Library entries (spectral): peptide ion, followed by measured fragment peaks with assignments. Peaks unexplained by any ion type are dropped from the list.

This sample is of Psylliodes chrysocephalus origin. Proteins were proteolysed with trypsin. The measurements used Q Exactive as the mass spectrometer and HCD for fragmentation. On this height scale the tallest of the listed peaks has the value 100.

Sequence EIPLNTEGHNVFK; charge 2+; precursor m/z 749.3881
120.081 3.06 <Imm-F>
129.102 10.54 <y1-H2O>
130.086 6.08 <y1-NH3>
147.113 12.61 <y1>
183.149 24.06 <int IP-CO>
211.144 14.47 <int IP>
215.139 34.79 <a2>
243.134 8.20 <b2>
294.181 13.07 <y2>
322.175 3.05 <b3-H2O>
325.187 11.86 <int PLN>
507.294 4.30 <y4>
514.747 2.84 <y9-NH3(2+)>
523.256 8.39 <y9(2+)>
555.276 5.16 <int PLNTE>
579.799 7.54 <y10(2+)>
619.321 9.59 <y11-H2O(2+)>
619.816 17.38 <y11-NH3(2+)>
628.325 100.00 <y11(2+)>
644.352 3.29 <y5>
701.373 9.66 <y6>
740.380 3.16 <precursor-H2O(2+)>
830.412 6.45 <y7>
931.462 10.39 <y8>
1028.481 3.33 <y9-NH3>
1045.506 23.93 <y9>
1158.590 7.02 <y10>
1255.640 20.36 <y11>
Match probability: 99%

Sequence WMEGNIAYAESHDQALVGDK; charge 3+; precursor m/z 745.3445
159.092 100.00 <Imm-W>
290.132 83.68 <a2>
318.128 24.91 <b2>
319.161 60.78 <y3>
418.229 27.71 <y4>
535.274 13.83 <y10(2+)>
601.204 12.85 <b5-NH3>
635.305 16.98 <y12(2+)>
716.837 30.03 <y13(2+)>
730.411 14.59 <y7>
739.673 32.78 <precursor-NH3(3+)>
752.357 51.79 <y14(2+)>
845.441 15.35 <y8>
894.431 33.97 <y17(2+)>
949.954 21.10 <y18-H2O(2+)>
950.443 23.50 <y18-NH3(2+)>
958.955 53.49 <y18(2+)>
982.497 20.53 <y9>
1024.475 39.69 <y19(2+)>
1069.525 24.33 <y10>
1198.568 18.58 <y11>
1269.607 36.38 <y12>
1432.675 37.84 <y13>
1503.718 26.59 <y14>
Match probability: 99%

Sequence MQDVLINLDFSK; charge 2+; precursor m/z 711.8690
101.071 22.50 <Imm-Q>
104.053 87.50 <Imm-M>
120.081 18.65 <Imm-F>
129.102 13.24 <y1-H2O>
147.113 9.89 <y1>
215.104 7.99 <int DV>
227.175 8.01 <int LI>
228.134 13.31 <int IN>
234.145 14.61 <y2>
243.080 31.59 <b2-NH3>
244.093 32.98 <int QD>
260.106 79.64 <b2>
328.186 18.77 <int DVL>
341.218 10.41 <int LIN>
343.160 21.41 <int QDV>
358.107 12.81 <b3-NH3>
375.133 100.00 <b3>
381.213 28.34 <y3>
441.270 7.60 <int DVLI>
446.206 23.54 <a4>
456.245 13.53 <int QDVL>
474.200 19.45 <b4>
496.239 29.64 <y4>
587.285 8.70 <b5>
609.325 20.29 <y5>
637.345 13.44 <y11-H2O(2+)>
706.345 7.61 <y6-NH3>
723.367 56.93 <y6>
836.452 57.18 <y7>
949.535 67.63 <y8>
1048.604 23.68 <y9>
1163.631 64.65 <y10>
1274.667 8.94 <y11-NH3>
Match probability: 99%

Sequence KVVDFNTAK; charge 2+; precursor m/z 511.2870
72.081 23.60 <Imm-V>
84.081 51.81 <Imm-K-NH3>
101.108 7.31 <a1>
120.081 2.33 <Imm-F>
129.102 86.87 <y1-H2O>
130.086 8.99 <y1-NH3>
147.113 22.72 <y1>
201.123 100.00 <y2-NH3>
211.144 9.34 <b2-NH3>
218.150 2.74 <y2>
228.171 6.30 <b2>
319.196 3.00 <y3>
433.245 2.32 <y4>
502.778 12.04 <precursor-NH3(2+)>
563.278 14.01 <y5-NH3>
580.309 9.19 <y5>
695.332 9.17 <y6>
794.402 31.03 <y7>
893.471 17.63 <y8>
Match probability: 99%

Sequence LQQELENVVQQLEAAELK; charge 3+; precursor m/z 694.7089
147.113 16.70 <y1>
215.139 14.79 <int EL-CO>
225.124 14.79 <b2-NH3>
228.134 30.81 <int VQ>
230.113 10.71 <int QE-CO>
240.098 23.38 <int QE-H2O>
242.150 48.36 <b2>
243.133 22.12 <int EL>
244.093 15.60 <int EN>
257.124 29.20 <int QQ>
258.107 12.98 <int QE>
260.197 37.70 <y2>
272.123 12.01 <int EAA>
314.171 9.70 <int LEA>
353.182 15.01 <b3-NH3>
370.208 18.88 <b3>
389.240 16.70 <y3>
442.248 11.69 <y8-H2O(2+)>
460.277 28.17 <y4>
482.224 27.64 <b4-NH3>
499.251 30.03 <b4>
506.278 28.74 <y9-H2O(2+)>
531.315 47.58 <y5>
595.307 9.97 <b5-NH3>
612.336 28.05 <b5>
660.357 83.84 <y6>
724.354 9.29 <b6-NH3>
741.381 31.52 <b6>
773.441 68.31 <y7>
838.394 25.88 <b7-NH3>
855.420 65.14 <b7>
883.486 11.68 <y8-H2O>
884.473 30.79 <y8-NH3>
901.500 67.33 <y8>
937.467 21.75 <b8-NH3>
954.490 65.58 <b8>
1011.548 13.12 <y9-H2O>
1012.533 60.11 <y9-NH3>
1029.557 100.00 <y9>
1053.556 11.93 <b9>
1128.625 43.29 <y10>
Match probability: 99%

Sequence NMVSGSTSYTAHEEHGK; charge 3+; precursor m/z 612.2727
129.102 22.95 <y1-H2O>
147.112 9.38 <y1>
204.133 21.01 <y2>
218.096 71.00 <a2>
229.065 6.63 <b2-NH3>
246.091 78.86 <b2>
341.191 7.92 <y3>
345.161 42.11 <b3>
579.759 6.04 <y10(2+)>
599.273 9.97 <y5>
630.287 12.63 <y11(2+)>
673.797 12.65 <y12(2+)>
702.310 31.76 <y13(2+)>
736.335 12.65 <y6>
736.816 20.70 <y14-H2O(2+)>
745.829 100.00 <y14(2+)>
786.348 9.81 <y15-H2O(2+)>
795.362 65.53 <y15(2+)>
807.368 11.79 <y7>
908.408 23.77 <y8>
1071.481 12.66 <y9>
1158.506 19.91 <y10>
Match probability: 99%